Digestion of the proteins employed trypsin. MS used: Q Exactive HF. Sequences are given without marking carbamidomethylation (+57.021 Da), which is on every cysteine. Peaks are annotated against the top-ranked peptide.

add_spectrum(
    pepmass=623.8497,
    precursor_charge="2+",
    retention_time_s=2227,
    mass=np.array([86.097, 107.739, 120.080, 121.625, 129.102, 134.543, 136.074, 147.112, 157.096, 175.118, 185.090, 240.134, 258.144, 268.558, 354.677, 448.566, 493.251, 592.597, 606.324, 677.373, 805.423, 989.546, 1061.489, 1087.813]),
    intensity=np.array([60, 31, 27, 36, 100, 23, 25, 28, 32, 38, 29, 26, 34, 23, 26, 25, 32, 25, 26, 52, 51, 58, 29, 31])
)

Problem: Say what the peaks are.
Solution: 86.097 = imm L/I | 120.080 = imm F | 175.118 = y1+ | 240.134 = b2-H2O+ | 258.144 = b2+ | 493.251 = y5+ | 606.324 = y6+ | 677.373 = y7+ | 805.423 = y8+ | 989.546 = y10+

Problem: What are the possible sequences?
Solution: KEALQALGFGGR (confidence 0.99)

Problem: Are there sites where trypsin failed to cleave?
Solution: After K1; 1 in total.

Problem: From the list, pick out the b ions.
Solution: b2.